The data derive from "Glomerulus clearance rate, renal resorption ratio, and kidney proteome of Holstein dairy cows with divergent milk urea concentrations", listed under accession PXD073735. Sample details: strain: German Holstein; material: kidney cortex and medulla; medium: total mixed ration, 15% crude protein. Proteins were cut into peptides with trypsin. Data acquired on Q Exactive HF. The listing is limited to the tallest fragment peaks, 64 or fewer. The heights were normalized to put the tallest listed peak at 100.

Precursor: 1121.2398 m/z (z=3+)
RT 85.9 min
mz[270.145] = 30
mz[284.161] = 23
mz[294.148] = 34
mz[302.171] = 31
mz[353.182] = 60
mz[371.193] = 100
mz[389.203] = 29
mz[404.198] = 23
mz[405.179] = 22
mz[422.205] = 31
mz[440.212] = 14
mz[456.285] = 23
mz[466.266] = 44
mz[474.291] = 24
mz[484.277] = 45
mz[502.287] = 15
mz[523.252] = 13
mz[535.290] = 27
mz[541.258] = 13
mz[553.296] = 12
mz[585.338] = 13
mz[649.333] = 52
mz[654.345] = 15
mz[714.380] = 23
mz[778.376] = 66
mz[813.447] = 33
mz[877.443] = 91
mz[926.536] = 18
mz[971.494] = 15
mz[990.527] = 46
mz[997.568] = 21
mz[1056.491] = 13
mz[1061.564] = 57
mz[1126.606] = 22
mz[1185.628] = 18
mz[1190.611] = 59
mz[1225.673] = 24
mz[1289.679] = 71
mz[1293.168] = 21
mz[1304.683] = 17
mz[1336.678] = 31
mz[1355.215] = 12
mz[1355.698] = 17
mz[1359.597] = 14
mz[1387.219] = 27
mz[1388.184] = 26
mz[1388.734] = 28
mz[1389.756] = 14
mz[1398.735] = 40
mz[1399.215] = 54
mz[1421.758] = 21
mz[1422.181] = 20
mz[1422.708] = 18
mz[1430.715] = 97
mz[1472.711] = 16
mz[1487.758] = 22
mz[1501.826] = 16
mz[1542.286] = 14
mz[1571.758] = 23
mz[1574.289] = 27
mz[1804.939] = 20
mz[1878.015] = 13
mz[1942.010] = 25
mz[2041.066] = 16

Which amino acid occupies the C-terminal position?
Residue: lysine (K).

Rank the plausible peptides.
TLSSISTSTDAASVVHSTDLVVEAIVENLQM[Oxidation]K (prob. 0.99)

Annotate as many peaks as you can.
284.161 [b3-H2O]; 294.148 [y2]; 302.171 [b3]; 371.193 [b4-H2O]; 389.203 [b4]; 404.198 [y3-H2O]; 405.179 [y3-NH3]; 422.205 [y3]; 474.291 [a5]; 484.277 [b5-H2O]; 502.287 [b5]; 535.290 [y4]; 585.338 [y5-CH4SO]; 649.333 [y5]; 714.380 [y6-CH4SO]; 778.376 [y6]; 813.447 [y7-CH4SO]; 877.443 [y7]; 926.536 [y8-CH4SO]; 971.494 [y17²⁺]; 990.527 [y8]; 997.568 [y9-CH4SO]; 1061.564 [y9]; 1126.606 [y10-CH4SO]; 1190.611 [y10]; 1225.673 [y11-CH4SO]; 1289.679 [y11]; 1293.168 [y24²⁺]; 1304.683 [y25-CH4SO²⁺]; 1336.678 [y25²⁺]; 1388.734 [y12]; 1430.715 [y27²⁺]; 1501.826 [y13]; 1542.286 [y30-CH4SO²⁺]; 1574.289 [y30²⁺]; 1804.939 [y16]; 1942.010 [y17]; 2041.066 [y18]

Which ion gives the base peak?
Ion: b4-H2O. m/z: 371.193. Corresponds to the first 4 residues (TLSS), charge 1+ after loss of water.

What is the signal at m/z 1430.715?
The peak at m/z 1430.715 comes from y27²⁺, that is, the last 27 residues (STSTDAASVVHSTDLVVEAIVENLQMK), charge 2+.

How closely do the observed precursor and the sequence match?
Calc. m/z 1121.2396, error +0.2 ppm.

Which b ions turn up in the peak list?
b3, b4 and b5.